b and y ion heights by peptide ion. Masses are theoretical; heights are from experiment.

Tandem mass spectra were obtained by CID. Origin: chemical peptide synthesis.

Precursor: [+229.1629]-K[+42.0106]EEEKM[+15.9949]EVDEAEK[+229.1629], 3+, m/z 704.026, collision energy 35
288.6814 / 30 [y3++]
329.6841 / 10 [b3++]
353.2027 / 10 [y4++]
376.2757 / 619 [y1]
400.2757 / 30 [b1]
410.7161 / 30 [y5++]
458.2529 / 90 [b5++]
460.2503 / 40 [y6++]
505.3183 / 739 [y2]
524.7716 / 30 [y7++]
529.3184 / 30 [b2]
531.7706 / 110 [b6++]
576.3555 / 609 [y3]
596.2919 / 360 [b7++]
598.2893 / 90 [y8++]
645.8261 / 959 [b8++]
658.3609 / 60 [b3]
662.3368 / 130 [y9++]
726.8581 / 20 [y10++]
767.8608 / 290 [b10++]
787.4035 / 10 [b4]
791.3794 / 20 [y11++]
803.3794 / 559 [b11++]
820.4250 / 999 [y5]
855.9007 / 10 [y12++]
867.9007 / 350 [b12++]
915.4985 / 90 [b5]
919.4934 / 240 [y6]
1048.5360 / 90 [y7]
1062.5339 / 40 [b6]
1191.5764 / 20 [b7]
1195.5714 / 30 [y8]
1290.6449 / 20 [b8]

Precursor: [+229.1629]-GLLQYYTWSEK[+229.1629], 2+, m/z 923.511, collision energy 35
287.1917 / 70 [b1]
376.2757 / 999 [y1]
400.2757 / 350 [b2]
440.2423 / 10 [y5++]
505.3183 / 150 [y2]
513.3598 / 370 [b3]
521.7740 / 20 [y6++]
592.3503 / 420 [y3]
603.3057 / 330 [y7++]
641.4184 / 679 [b4]
667.3349 / 10 [y8++]
723.8770 / 80 [y9++]
778.4297 / 370 [y4]
780.4190 / 60 [y10++]
804.4817 / 629 [b5]
879.4774 / 689 [y5]
967.5450 / 370 [b6]
1042.5406 / 719 [y6]
1068.5928 / 270 [b7]
1205.6040 / 929 [y7]
1254.6720 / 110 [b8]
1333.6626 / 310 [y8]
1341.7041 / 150 [b9]
1446.7467 / 200 [y9]
1470.7467 / 300 [b10]
1559.8307 / 40 [y10]

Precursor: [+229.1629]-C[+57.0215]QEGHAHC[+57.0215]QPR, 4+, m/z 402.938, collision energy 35
272.1717 / 34 [y2]
280.6341 / 34 [y4++]
321.4840 / 34 [y8+++]
350.4977 / 11 [b7+++]
384.6821 / 999 [y6++]
390.2009 / 23 [b1]
407.1844 / 11 [y10+++]
446.5274 / 11 [b9+++]
453.2116 / 11 [y7++]
481.7223 / 45 [y8++]
518.2595 / 11 [b2]
525.2429 / 23 [b7++]
560.2609 / 23 [y4]

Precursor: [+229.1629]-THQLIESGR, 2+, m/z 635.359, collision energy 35
232.1404 / 30 [y2]
319.1725 / 909 [y3]
331.2179 / 350 [b1]
355.2133 / 390 [b4++]
411.7554 / 150 [b5++]
448.2150 / 180 [y4]
468.2768 / 310 [b2]
470.2540 / 170 [y8++]
476.2767 / 150 [b6++]
519.7927 / 80 [b7++]
548.3034 / 90 [b8++]
561.2991 / 310 [y5]
596.3354 / 509 [b3]
674.3832 / 380 [y6]
709.4194 / 549 [b4]
802.4418 / 410 [y7]
822.5035 / 579 [b5]
939.5007 / 779 [y8]
951.5461 / 999 [b6]
1038.5781 / 50 [b7]
1095.5996 / 160 [b8]

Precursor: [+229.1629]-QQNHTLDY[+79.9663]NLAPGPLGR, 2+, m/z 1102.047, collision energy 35
345.2245 / 10 [y3]
358.2288 / 50 [b1]
442.2773 / 50 [y4]
486.2874 / 70 [b2]
499.2987 / 40 [y5]
596.3515 / 999 [y6]
600.3303 / 120 [b3]
667.3886 / 250 [y7]
712.3139 / 10 [b9++]
737.3892 / 140 [b4]
768.8559 / 10 [b10++]
780.4727 / 100 [y8]
802.3851 / 10 [y14++]
804.3745 / 10 [b11++]
838.4369 / 90 [b5]
859.4065 / 10 [y15++]
881.4116 / 10 [b13++]
894.5156 / 80 [y9]
923.4358 / 20 [y16++]
929.9380 / 30 [b14++]
951.5209 / 120 [b6]
986.4800 / 20 [b15++]
1014.9907 / 60 [b16++]
1066.5479 / 809 [b7]
1137.5453 / 709 [y10]
1252.5721 / 130 [y11]
1309.5775 / 40 [b8]
1365.6562 / 120 [y12]
1423.6205 / 60 [b9]
1466.7040 / 150 [y13]
1536.7046 / 180 [b10]
1603.7628 / 90 [y14]
1607.7417 / 539 [b11]
1704.7944 / 10 [b12]
1717.8058 / 60 [y15]
1761.8159 / 20 [b13]
1971.9528 / 20 [b15]